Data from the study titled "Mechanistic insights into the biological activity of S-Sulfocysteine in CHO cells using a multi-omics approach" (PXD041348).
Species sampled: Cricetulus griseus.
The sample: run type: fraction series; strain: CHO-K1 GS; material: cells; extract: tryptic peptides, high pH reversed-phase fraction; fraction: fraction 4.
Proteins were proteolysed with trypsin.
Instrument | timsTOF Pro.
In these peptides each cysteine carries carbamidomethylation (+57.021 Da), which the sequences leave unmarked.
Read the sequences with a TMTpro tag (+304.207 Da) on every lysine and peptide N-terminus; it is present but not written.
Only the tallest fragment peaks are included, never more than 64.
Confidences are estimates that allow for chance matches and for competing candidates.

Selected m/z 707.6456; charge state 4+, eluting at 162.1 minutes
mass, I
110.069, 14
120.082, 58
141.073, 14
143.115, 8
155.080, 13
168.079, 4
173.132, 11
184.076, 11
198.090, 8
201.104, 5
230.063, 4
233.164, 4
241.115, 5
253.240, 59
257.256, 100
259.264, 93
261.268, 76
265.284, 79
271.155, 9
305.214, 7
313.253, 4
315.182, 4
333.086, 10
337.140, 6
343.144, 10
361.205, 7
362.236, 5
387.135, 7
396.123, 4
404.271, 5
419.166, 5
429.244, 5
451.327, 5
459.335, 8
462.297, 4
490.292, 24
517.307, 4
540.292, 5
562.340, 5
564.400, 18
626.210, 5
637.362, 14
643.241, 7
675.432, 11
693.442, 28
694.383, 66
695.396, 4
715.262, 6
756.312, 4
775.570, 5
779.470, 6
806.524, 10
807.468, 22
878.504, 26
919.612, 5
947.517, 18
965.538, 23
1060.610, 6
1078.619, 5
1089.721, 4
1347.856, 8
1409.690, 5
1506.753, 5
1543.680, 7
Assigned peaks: 564.400 = y2+ +KL | 693.442 = y3+ +E | 806.524 = y4+ +I | 919.612 = y5+ +L | 1089.721 = y7+ +AV | 362.236 = b1+ +G | 490.292 = b2+ +Q | 637.362 = b3+ +F | 694.383 = b4+ +G | 807.468 = b5+ +L | 878.504 = b6+ +A | 965.538 = b7+ +S | 1078.619 = b8+ +I | 675.432 = y3-H2O+ | 947.517 = b7-H2O+ | 1060.610 = b8-H2O+ | 1506.753 = b13-NH3+ | 462.297 = a2+ | 779.470 = a5+ | 120.082 = immonium F | 305.214 = intact tag
Peptide call: GQFGLASICNGGGGASAVLIEKL
P(correct): 0.99
Modifications: only the fixed ones; Theoretical neutral mass: 2826.5559 Da; Bonds covered: 13 of 22